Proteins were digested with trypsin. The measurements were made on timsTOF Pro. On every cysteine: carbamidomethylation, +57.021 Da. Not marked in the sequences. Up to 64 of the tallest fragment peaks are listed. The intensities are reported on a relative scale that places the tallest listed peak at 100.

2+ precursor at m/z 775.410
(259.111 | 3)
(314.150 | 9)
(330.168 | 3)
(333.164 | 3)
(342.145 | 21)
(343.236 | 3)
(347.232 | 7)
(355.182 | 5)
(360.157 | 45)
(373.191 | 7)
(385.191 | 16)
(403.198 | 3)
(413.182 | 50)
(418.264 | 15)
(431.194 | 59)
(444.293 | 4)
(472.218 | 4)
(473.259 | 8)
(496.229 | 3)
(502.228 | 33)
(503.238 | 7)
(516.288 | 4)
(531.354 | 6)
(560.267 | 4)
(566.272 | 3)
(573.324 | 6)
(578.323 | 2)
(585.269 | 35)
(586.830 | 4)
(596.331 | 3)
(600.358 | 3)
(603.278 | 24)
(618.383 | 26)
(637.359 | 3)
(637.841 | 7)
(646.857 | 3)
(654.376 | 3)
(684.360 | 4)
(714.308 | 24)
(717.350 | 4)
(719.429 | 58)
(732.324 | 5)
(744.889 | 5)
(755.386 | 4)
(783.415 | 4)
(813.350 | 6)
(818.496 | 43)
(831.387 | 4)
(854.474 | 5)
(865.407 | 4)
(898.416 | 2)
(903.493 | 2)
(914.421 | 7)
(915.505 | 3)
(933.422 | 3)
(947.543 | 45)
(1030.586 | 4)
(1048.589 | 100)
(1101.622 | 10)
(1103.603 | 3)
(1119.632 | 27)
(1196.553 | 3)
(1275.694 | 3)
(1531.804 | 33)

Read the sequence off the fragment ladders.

For the precursor at m/z 775.410 in charge state 2+, the neutral mass is 1548.805 Da.

y series, read from the C-terminus, beginning at water plus a proton (19.018):
y(n) 347.232: +328.214 = unidentified residues
y(n) 418.264: +71.032 = A
y(n) 531.354: +113.090 = L/I
y(n) 618.383: +87.029 = S
y(n) 719.429: +101.046 = T
y(n) 818.496: +99.067 = V
y(n) 947.543: +129.047 = E
y(n) 1048.589: +101.046 = T
y(n) 1119.632: +71.043 = A
Step from the final y ion to the whole peptide (MH+): 430.18 = unidentified residues

b series read N-terminus first; origin at a proton (1.007):
b2 259.111: +258.104 = tentatively E + E
b3 360.157: +101.046 = T
b4 431.194: +71.037 = A
b5 502.228: +71.034 = A
b6 603.278: +101.050 = T
b7 732.324: +129.046 = E
b8 831.387: +99.063 = V

Together the steps give [258.104]TAATEVTSLA[328.214], with each open stretch written as its mass. I and L are not distinguished.

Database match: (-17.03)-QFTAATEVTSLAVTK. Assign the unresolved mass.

- (-17.03)-QF: calculated 258.100, observed 258.104
- VTK: calculated 328.211, observed 328.214
Total: 1548.804 Da calculated, 1548.805 Da from the precursor.

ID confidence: almost certain, 99%
Assigned peaks: {"b2": 259.11, "internal TEV": 330.17, "b3-18": 342.15, "y3": 347.23, "b3": 360.16, "a4": 403.20, "b4-18": 413.18, "y4": 418.26, "b4": 431.19, "b5": 502.23, "y10-17^2": 516.29, "y5": 531.35, "b6-18": 585.27, "y12-18^2": 586.83, "b6": 603.28, "y6": 618.38, "y13-18^2": 637.36, "y13-17^2": 637.84, "b7-18": 714.31, "y7": 719.43, "b7": 732.32, "y8": 818.50, "b8": 831.39, "b9-18": 914.42, "y9": 947.54, "y10-18": 1030.59, "y10": 1048.59, "y11-18": 1101.62, "y11": 1119.63}